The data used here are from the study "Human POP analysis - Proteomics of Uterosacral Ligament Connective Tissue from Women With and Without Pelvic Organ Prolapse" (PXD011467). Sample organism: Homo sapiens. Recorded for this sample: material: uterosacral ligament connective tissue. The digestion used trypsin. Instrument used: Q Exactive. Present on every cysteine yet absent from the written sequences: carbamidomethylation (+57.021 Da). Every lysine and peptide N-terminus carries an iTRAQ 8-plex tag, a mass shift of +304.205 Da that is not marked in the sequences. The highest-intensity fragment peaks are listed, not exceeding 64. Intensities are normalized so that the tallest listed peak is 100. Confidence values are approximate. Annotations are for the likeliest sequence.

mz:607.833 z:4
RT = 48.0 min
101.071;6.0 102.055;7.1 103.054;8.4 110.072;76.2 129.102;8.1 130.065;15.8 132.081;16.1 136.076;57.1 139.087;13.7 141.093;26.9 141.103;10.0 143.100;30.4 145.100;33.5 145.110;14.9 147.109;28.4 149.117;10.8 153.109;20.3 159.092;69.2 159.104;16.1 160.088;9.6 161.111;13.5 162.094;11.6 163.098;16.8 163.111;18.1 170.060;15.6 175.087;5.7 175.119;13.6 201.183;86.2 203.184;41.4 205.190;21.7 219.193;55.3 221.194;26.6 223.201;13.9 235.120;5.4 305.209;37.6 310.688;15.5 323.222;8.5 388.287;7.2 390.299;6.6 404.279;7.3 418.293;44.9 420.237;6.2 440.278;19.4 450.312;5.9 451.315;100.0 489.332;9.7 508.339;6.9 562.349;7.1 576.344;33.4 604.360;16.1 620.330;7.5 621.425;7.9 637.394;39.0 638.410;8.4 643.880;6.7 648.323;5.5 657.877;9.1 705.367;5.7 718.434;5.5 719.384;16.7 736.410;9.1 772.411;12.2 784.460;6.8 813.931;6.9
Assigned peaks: 136.076 Y immonium, 159.092 W immonium, 305.209 tag ion, 310.688 y2-NH3^2, 390.299 a1, 418.293 b1, 451.315 y1, 489.332 b2, 576.344 b5^2, 604.360 b3, 637.394 y2, 657.877 b6^2, 719.384 b4, 772.411 b8^2, 784.460 y3, 813.931 b9-H2O^2
What it could be:
1) IADDKYNDTFWK, very strong, 99%
Modifications: only the fixed ones; Molecular formula: C91[13C]21H170N25[15N]3O31; Backbone bonds with an ion: 10 of 11; Organism: Homo sapiens; Precursor neutral mass: 2427.303 Da